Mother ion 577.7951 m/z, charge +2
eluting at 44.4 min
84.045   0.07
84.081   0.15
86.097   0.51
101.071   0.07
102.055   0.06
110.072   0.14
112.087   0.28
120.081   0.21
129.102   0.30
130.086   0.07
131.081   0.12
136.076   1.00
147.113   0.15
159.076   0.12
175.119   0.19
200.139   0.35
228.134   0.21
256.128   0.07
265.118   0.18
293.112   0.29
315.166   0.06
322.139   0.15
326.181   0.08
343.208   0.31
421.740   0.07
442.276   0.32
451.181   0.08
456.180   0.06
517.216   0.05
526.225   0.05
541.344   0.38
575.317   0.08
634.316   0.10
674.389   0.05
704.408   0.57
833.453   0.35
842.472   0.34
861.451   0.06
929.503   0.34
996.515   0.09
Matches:
1) SAYEYVVPAR: confident, 99%
PTMs: none
Chemical formula: C53H79N13O16
Theoretical neutral mass: 1153.5768 Da
Share of listed intensity explained: 58%
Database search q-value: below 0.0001
Neutral mass: 1153.576 Da
Order not fixed by the main ion series: S1-A2, P8-A9
Annotation: imm(E-18) (84.045) | imm(E) (102.055) | imm(R-17) (112.087) | a2 (131.081) | imm(Y) (136.076) | b2 (159.076) | y1 (175.119) | YE-28 internal (265.118) | YE internal (293.112) | b3 (322.139) | y3-17 (326.181) | y3 (343.208) | y4 (442.276) | b4 (451.181) | YEY internal (456.180) | y5 (541.344) | y6 (704.408) | y7 (833.453) | y8 (996.515)

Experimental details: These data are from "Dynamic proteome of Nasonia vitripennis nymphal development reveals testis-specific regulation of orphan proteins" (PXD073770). Taxon: Nasonia vitripennis. Proteins were proteolysed with trypsin. Instrument | Q Exactive HF.